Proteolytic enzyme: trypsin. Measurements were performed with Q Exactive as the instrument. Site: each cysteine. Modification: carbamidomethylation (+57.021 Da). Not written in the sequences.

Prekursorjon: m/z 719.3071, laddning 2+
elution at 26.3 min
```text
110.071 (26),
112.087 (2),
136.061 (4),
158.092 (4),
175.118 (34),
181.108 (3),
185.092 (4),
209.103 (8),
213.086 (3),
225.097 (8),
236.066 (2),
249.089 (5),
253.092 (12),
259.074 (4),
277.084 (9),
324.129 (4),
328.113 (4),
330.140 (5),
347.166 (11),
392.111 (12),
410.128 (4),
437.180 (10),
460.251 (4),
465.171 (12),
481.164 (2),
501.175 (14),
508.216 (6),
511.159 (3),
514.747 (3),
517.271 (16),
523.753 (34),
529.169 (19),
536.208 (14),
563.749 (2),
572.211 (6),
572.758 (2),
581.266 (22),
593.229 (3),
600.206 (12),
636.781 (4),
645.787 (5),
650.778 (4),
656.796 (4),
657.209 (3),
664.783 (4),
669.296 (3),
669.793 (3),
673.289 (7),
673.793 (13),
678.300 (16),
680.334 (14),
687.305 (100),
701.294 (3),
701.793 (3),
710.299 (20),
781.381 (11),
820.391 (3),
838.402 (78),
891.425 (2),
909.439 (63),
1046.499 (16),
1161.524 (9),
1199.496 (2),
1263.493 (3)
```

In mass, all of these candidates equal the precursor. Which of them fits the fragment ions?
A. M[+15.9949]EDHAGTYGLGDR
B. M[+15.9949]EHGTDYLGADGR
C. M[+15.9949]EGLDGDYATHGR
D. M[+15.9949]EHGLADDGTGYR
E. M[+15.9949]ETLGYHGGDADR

Candidate A: M[+15.9949]EDHAGTYGLGDR. Matched b and y ions by option: 18 for A, 8 for B, 6 for C, 6 for D and 6 for E.

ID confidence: 0.99
Fragment assignments: parent-64^2 at 687.305, y8 at 838.402, y9 at 909.439, y1 at 175.118, y10^2 at 523.753, Imm-H at 110.071, y11^2 at 581.266, parent-18^2 at 710.299, b4 at 529.169, y10 at 1046.499, y5 at 517.271, y6 at 680.334, a4 at 501.175, b5-64 at 536.208, b5 at 600.206, b4-64 at 465.171, int(DH) at 253.092, b3 at 392.111, y3 at 347.166, y7 at 781.381, b2 at 277.084, y11 at 1161.524, int(DH-28) at 225.097, int(HA) at 209.103, a5 at 572.211, y12^2 at 645.787, a2 at 249.089, y3-17 at 330.140, int(DHA) at 324.129, y12-18^2 at 636.781, y4 at 460.251, b2-18 at 259.074, y1-17 at 158.092, b3-64 at 328.113, y10-18^2 at 514.747, b2-64 at 213.086, b4-18 at 511.159, b6-64 at 593.229, y8-18 at 820.391, b12 at 1263.493, int(HA-28) at 181.108, y11-17^2 at 572.758, y9-18 at 891.425, b12-64 at 1199.496, Imm-R-17 at 112.087